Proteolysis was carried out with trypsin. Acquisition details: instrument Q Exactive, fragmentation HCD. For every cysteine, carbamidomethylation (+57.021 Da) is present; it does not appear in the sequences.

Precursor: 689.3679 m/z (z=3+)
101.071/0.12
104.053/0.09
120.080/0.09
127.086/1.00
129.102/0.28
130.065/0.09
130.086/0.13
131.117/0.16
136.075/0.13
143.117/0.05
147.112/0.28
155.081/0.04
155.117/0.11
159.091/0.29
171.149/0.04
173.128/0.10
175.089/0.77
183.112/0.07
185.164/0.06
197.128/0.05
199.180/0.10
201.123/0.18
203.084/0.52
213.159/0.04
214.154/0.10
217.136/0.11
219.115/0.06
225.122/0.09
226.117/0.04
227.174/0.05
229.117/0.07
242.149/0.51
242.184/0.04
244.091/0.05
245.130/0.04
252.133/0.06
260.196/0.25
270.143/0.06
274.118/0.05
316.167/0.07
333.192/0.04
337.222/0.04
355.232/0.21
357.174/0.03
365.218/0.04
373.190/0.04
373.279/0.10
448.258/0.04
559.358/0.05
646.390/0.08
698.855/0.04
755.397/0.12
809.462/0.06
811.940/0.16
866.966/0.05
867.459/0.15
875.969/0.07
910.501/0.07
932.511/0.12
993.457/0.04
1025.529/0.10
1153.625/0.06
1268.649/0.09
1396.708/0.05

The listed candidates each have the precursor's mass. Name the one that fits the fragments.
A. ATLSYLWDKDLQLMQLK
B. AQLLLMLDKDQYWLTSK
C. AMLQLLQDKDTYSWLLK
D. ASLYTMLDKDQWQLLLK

Answer: C

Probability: 99%
What each peak is:
ion	m/z
a2	175.089
b2	203.084
internal-LQ	242.149
Imm-W	159.091
y1-H2O	129.102
y1	147.112
y2	260.196
internal-LQL	355.232
y13^2	811.940
y14-NH3^2	867.459
y1-NH3	130.086
Imm-Y	136.075
y12^2	755.397
y15^2	932.511
Imm-Q	101.071
internal-ML-CO	217.136
y8	1025.529
y3	373.279
internal-LQ-CO	214.154
internal-LL-CO	199.180
Imm-M	104.053
y10	1268.649
y5	646.390
y7	910.501
b3	316.167
y14^2	875.969
y9	1153.625
y4	559.358
internal-LL	227.174
internal-SW	274.118
y11	1396.708
internal-QD	244.091
y14-H2O^2	866.966
internal-MLQ	373.190
y11^2	698.855
internal-ML	245.130
y2-H2O	242.184
internal-LQD	357.174